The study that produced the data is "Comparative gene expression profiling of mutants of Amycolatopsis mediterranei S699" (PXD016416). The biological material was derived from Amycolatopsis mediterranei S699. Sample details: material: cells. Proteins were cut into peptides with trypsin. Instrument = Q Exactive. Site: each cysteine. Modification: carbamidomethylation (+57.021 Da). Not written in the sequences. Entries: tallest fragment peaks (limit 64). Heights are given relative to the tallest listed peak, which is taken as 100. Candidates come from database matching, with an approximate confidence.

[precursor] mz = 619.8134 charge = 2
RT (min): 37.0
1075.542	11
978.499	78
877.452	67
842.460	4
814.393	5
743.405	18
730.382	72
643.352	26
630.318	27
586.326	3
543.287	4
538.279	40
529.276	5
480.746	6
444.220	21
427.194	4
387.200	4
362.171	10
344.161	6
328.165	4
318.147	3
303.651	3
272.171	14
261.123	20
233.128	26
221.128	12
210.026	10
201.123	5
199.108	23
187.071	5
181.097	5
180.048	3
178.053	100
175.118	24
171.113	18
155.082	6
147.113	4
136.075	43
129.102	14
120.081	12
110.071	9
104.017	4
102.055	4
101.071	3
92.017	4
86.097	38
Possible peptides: {"YPTFSGTNVPR": "99%"}
Chemical formula: C56H83N15O17 | Precursor mass error: +2.5 ppm | Matched intensity: 62% | Source protein: Peptidyl-dipeptidase Dcp (RAM_23615, A0A9R0NYY4) | Residues the ladder does not order: T7-V9
What each peak is: 120.081 Imm-F | 136.075 Imm-Y | 171.113 PT-CO internal | 175.118 y1 | 181.097 PT-H2O internal | 199.108 PT internal | 233.128 a2 | 261.123 b2 | 272.171 y2 | 344.161 b3-H2O | 362.171 b3 | 480.746 y9-H2O^2 | 529.276 y10-H2O^2 | 538.279 y10^2 | 586.326 y5 | 643.352 y6 | 730.382 y7 | 877.452 y8 | 978.499 y9 | 1075.542 y10
Likely co-fragmented peptide: IKEAGEGEVTVISVGPDR [z=3] - 387.200 y3 | 444.220 y4 | 543.287 y5 | 630.318 y6 | 743.405 y7 | 814.393 b8